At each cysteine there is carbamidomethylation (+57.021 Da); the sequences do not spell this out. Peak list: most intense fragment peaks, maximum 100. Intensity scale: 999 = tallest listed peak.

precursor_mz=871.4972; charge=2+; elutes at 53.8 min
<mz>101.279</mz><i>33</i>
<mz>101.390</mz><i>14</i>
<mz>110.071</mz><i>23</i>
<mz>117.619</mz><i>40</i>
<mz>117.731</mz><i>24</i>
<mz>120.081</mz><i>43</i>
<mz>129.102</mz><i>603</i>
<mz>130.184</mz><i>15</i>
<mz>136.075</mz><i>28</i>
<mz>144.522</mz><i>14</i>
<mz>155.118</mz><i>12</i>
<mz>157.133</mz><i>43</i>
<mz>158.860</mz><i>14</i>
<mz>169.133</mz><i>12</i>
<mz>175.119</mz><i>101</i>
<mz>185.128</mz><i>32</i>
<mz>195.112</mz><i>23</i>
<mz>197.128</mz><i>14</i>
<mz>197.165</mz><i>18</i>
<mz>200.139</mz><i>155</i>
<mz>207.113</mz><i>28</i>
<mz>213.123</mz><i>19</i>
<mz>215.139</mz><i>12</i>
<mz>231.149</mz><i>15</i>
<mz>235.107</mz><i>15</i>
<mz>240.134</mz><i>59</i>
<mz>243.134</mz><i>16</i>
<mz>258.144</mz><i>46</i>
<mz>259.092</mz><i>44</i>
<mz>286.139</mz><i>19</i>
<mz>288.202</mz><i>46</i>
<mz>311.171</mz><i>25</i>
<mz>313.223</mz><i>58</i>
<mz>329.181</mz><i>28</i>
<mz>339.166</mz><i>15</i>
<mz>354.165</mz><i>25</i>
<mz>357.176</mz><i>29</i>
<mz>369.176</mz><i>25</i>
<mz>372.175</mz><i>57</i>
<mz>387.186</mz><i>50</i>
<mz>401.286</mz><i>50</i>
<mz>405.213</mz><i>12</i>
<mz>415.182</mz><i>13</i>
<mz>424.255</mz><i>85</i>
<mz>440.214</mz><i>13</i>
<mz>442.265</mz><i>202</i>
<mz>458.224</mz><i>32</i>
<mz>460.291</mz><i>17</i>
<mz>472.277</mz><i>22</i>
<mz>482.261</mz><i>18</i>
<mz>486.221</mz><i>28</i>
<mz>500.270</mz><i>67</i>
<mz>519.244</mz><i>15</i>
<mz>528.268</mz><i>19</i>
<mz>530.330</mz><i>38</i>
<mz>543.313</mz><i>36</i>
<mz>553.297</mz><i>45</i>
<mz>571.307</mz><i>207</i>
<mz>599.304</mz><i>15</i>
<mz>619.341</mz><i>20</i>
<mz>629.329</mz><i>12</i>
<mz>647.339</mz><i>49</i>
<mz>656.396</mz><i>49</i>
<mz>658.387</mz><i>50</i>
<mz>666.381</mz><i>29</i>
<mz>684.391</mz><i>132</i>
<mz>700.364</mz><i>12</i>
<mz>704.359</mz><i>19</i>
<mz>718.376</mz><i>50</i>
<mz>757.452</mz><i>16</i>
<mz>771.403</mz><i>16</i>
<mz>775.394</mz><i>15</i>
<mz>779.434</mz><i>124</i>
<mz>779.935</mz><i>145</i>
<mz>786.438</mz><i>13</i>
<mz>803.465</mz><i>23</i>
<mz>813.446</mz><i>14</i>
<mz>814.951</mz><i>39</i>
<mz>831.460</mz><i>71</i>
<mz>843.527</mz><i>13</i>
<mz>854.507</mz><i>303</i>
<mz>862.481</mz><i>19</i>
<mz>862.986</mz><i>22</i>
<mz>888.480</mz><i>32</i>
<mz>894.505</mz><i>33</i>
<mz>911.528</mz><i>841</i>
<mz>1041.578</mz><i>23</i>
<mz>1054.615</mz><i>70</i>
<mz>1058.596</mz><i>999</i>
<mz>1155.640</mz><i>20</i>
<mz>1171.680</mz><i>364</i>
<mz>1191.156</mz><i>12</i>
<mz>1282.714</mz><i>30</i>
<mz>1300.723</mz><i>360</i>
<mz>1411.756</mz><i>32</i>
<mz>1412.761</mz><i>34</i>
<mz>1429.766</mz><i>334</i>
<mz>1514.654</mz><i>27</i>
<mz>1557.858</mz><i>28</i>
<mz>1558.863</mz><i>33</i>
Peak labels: {"120.081": "imm. F", "157.133": "a(2)", "169.133": "PV-CO internal", "175.119": "y(1)", "185.128": "b(2)", "197.128": "PV internal", "200.139": "AK internal", "215.139": "EI-CO internal", "240.134": "KE-H2O internal", "243.134": "EI internal", "258.144": "KE internal", "259.092": "EE internal", "288.202": "y(2)", "311.171": "AKE-H2O internal", "313.223": "b(3)", "329.181": "AKE internal", "339.166": "VQE-H2O internal", "354.165": "EEI-H2O internal", "357.176": "VQE internal", "369.176": "KEE-H2O internal", "372.175": "EEI internal", "387.186": "KEE internal", "401.286": "y(3)", "424.255": "b(4)-H2O", "442.265": "b(4)", "458.224": "AKEE internal", "500.270": "KEEI internal", "519.244": "EEIF internal", "530.330": "y(4)", "543.313": "a(5)", "553.297": "b(5)-H2O", "571.307": "b(5)", "656.396": "a(6)", "658.387": "y(5)", "666.381": "b(6)-H2O", "684.391": "b(6)", "757.452": "y(6)", "779.434": "y(13) 2+", "779.935": "y(13) 2+ M+1", "803.465": "a(7)", "813.446": "b(7)-H2O", "814.951": "y(14) 2+", "831.460": "b(7)", "854.507": "y(7)", "862.481": "p-H2O 2+", "862.986": "p-NH3 2+", "888.480": "b(8)", "894.505": "y(8)-NH3", "911.528": "y(8)", "1041.578": "y(9)-NH3", "1058.596": "y(9)", "1171.680": "y(10)", "1282.714": "y(11)-H2O", "1300.723": "y(11)", "1411.756": "y(12)-H2O", "1412.761": "y(12)-H2O M+1", "1429.766": "y(12)", "1557.858": "y(13)", "1558.863": "y(13) M+1"}
Possible peptides:
  IAKEEIFGPVQEILR (0.99)
Elemental formula: C80H132N20O23 | Calculated monoisotopic mass: 1740.9774 Da | Error: +1.4 ppm | Source protein: Retinal dehydrogenase 2 (ALDH1A2, O94788) | Position in protein: 413-427 | Taxon: Homo sapiens

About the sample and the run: The origin of the sample is Homo sapiens. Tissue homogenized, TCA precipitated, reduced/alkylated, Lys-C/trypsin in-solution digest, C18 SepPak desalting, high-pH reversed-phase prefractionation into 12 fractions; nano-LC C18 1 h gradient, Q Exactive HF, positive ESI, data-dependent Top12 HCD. Conditions of this sample: material: right atrium biopsy; clinical group: mitral valve regurgitation; fraction: 4. Peptides were produced with trypsin as the protease. Fragmentation | HCD.